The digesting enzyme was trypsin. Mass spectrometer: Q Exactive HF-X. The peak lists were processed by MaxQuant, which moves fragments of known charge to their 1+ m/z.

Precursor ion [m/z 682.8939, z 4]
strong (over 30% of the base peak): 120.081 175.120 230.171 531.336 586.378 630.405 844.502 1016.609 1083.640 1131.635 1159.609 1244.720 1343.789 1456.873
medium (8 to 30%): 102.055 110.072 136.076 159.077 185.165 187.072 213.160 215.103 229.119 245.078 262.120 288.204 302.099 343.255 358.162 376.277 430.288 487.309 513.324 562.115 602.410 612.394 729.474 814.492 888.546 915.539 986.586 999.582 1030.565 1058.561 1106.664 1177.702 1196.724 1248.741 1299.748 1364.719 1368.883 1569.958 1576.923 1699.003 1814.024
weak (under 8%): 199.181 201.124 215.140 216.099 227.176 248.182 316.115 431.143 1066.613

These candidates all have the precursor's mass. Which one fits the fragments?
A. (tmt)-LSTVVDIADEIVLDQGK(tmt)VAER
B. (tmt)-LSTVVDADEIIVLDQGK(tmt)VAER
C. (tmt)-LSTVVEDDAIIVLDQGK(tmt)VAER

Answer: B

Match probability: 99%
Labelled peaks:
mz,ion
175.120,y(1) +R
888.546,y(6)
1016.609,y(7) +Q
1131.635,y(8) +D
1244.720,y(9) +L
1343.789,y(10) +V
1456.873,y(11) +I
1569.958,y(12) +I
1699.003,y(13) +E
1814.024,y(14) +D
343.255,b(1) +(tmt)-L
430.288,b(2) +S
531.336,b(3) +T
630.405,b(4) +V
729.474,b(5) +V
844.502,b(6) +D
915.539,b(7) +A
1030.565,b(8) +D
1159.609,b(9) +E
999.582,y(7)-NH3
513.324,b(3)-H2O
612.394,b(4)-H2O
602.410,a(4)
159.077,internal DA-CO
185.165,internal IV-CO
187.072,internal DA
199.181,internal II-CO
201.124,internal TV
213.160,internal IV
215.103,internal VD
227.176,internal II
229.119,internal LD
245.078,internal DE
302.099,internal DAD
316.115,internal ADE
358.162,internal DEI
431.143,internal DADE
102.055,immonium E
230.171,intact tag